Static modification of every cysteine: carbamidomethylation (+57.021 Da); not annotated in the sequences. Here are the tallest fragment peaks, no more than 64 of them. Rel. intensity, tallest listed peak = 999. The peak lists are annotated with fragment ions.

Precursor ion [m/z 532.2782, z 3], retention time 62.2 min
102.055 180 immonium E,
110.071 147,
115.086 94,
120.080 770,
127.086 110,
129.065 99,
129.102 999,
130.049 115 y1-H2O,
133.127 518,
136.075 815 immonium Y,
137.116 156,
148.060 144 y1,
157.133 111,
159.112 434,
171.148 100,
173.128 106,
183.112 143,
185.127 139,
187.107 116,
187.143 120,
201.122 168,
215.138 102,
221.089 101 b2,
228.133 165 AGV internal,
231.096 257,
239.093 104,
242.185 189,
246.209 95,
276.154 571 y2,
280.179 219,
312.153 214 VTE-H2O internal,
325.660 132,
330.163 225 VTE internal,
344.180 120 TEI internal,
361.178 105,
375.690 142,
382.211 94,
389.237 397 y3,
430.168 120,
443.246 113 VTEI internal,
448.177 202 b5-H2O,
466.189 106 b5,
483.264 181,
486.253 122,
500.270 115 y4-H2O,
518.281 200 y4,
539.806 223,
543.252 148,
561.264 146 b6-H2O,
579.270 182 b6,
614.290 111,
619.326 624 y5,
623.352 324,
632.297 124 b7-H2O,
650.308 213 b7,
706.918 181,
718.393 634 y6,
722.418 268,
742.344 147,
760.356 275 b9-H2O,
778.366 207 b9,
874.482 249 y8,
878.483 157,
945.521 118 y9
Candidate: YGGSTIAAGVVTEIKE - 0.99
PTMs: none; Chemical formula: C70H115N17O25; Monoisotopic mass: 1593.8250 Da; Error: -7.7 ppm; Explained intensity: 46%; Backbone bonds with an ion: 12 of 15; Protein match: HBS1-like protein (HBS1L, Q9Y450); Location: 669-684; Protein's organism: Homo sapiens; Measured neutral mass: 1593.813 Da; Residues whose order the peaks leave open: Y1-G2, G3-T5

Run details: This sample is of Homo sapiens origin. Recorded for this sample: extract: whole proteome; method: triplex SILAC (light/medium/heavy), basic reversed-phase fractionation, Q Exactive; silac mix: light lenalidomide 1 uM, medium lenalidomide 10 uM, heavy DMSO; fraction: 22. Dissociation method: HCD.